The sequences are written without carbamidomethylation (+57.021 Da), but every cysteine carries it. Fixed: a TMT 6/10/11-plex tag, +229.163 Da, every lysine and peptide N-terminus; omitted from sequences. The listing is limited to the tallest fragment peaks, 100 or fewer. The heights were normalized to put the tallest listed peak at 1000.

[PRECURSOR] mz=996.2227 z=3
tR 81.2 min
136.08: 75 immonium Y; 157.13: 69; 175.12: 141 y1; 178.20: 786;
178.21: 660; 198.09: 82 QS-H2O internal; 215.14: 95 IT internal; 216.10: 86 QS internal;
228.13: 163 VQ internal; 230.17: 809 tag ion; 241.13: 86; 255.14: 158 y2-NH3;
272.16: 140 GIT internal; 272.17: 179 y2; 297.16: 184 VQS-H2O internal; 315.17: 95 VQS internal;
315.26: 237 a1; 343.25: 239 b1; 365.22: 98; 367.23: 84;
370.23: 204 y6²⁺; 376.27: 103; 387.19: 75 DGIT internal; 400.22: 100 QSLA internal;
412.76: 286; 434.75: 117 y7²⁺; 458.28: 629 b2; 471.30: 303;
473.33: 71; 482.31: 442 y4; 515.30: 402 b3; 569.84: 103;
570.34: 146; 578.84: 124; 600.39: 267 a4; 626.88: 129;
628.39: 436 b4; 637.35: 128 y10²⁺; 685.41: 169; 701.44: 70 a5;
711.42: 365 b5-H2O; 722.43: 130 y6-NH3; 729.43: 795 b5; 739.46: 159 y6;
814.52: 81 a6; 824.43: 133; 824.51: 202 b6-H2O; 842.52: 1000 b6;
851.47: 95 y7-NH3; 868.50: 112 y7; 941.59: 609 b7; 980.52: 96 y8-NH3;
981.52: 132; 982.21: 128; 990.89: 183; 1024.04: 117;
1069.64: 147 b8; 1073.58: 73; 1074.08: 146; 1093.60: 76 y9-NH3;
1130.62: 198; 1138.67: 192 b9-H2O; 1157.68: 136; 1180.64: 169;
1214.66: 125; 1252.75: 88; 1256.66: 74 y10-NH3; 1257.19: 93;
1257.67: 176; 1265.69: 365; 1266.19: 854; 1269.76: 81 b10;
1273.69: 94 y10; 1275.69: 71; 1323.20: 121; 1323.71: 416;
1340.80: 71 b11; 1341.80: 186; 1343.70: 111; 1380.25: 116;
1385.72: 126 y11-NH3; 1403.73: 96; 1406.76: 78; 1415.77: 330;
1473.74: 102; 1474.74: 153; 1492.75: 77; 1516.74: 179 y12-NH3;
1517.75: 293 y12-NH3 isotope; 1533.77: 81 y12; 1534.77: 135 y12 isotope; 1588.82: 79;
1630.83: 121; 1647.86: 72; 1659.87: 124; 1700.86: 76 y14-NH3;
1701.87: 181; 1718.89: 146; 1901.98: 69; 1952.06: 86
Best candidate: IDGITIVQSLAIMEYLEETRPIPR
Certainty: almost certain
Elemental formula: C131[13C]4H225N32[15N]O40S; Mass error: +1.7 ppm; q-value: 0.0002; Measured neutral mass: 2985.646 Da; Order not fixed by the main ion series: S9-L10, M13-E14, Y15-E17, T19-R20, P21-I22

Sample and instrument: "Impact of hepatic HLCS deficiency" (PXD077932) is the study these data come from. Sample origin: Mus musculus. Recorded for this sample: run type: fraction series; material: liver; genotype: Hlcs floxed; time: 24 h fasted; tmt mix: eGFP-injected control and iCre-injected Hlcs liver knockout; fraction: 11. Protein cleavage by trypsin. Fragmentation was carried out by HCD, with Orbitrap Fusion Lumos as the instrument.